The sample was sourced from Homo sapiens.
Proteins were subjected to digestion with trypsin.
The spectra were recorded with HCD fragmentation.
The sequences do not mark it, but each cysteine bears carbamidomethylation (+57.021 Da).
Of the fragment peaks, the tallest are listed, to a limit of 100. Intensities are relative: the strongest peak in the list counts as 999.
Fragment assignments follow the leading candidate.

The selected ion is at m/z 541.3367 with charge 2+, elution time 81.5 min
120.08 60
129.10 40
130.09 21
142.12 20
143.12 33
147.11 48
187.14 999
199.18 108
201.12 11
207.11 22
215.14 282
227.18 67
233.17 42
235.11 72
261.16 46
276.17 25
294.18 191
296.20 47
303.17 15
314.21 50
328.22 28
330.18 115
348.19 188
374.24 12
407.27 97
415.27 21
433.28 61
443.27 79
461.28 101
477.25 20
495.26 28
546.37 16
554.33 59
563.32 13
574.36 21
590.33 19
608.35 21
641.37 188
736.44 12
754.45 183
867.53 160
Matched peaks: y1 +K 147.11, y2 +F 294.18, y3 +L 407.27, y4 +F 554.33, y5 +S 641.37, y6 +I 754.45, y7 +I 867.53, b2 +TL 215.14, b3 +I 328.22, y1-H2O 129.10, y1-NH3 130.09, y2-H2O 276.17, y6-H2O 736.44, a2 187.14, LI-CO internal 199.18, IS internal 201.12, SF-CO internal 207.11, LI internal 227.18, FL-CO internal 233.17, SF internal 235.11, FL internal 261.16, IIS-H2O internal 296.20, IIS internal 314.21, ISF-H2O internal 330.18, ISF internal 348.19, IISF internal 461.28, SFLF internal 495.26, F immonium 120.08
Putative peptide: TLIISFLFK
Confidence in the match: high
Molecular formula: C55H88N10O12 | Monoisotopic mass: 1080.6583 Da | Precursor mass error: +0.5 ppm | Intensity explained: 90% | Protein: Aldehyde oxidase (AOX1, Q06278) | Species: Homo sapiens | Measured neutral mass: 1080.659 Da | Order not fixed by the main ion series: T1-L2